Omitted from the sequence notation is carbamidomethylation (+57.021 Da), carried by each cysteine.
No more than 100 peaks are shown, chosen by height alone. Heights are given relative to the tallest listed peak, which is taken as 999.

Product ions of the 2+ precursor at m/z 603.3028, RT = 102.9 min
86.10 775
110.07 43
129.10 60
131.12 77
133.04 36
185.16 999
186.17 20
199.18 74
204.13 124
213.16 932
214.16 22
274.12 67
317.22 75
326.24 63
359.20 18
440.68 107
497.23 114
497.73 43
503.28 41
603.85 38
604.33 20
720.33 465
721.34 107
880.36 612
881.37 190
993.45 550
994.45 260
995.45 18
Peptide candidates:
1. VLLCGCGELGK	confident
PTMs: only the fixed ones
Theoretical neutral mass: 1204.5944 Da
Share of listed intensity explained: 95%
Backbone bonds with an ion: 6 of 10
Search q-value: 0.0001
Organism: Pseudomonas putida
Matched peaks:
m/z 204.13: y2
m/z 317.22: y3
m/z 503.28: y5
m/z 720.33: y7
m/z 880.36: y8
m/z 440.68: y8++
m/z 993.45: y9
m/z 497.23: y9++
m/z 213.16: b2
m/z 326.24: b3
m/z 129.10: y1-H2O
m/z 185.16: a2
m/z 274.12: internal LC
m/z 86.10: immonium L/I
m/z 133.04: immonium C(cam)
m/z 186.17: a2 13C
m/z 214.16: b2 13C
m/z 497.73: y9++ 13C
m/z 721.34: y7 13C
m/z 881.37: y8 13C
m/z 994.45: y9 13C
m/z 995.45: y9 13C2

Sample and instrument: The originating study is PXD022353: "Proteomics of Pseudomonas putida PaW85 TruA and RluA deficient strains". Sample organism: Pseudomonas putida KT2440. Experimental condition: strain: PaW85 (KT2440 isogenic); material: whole cells; genotype: wild type; medium: M9 glucose + casamino acids; time: mid-log phase. The proteins underwent trypsin digestion. Data acquired on LTQ Orbitrap XL.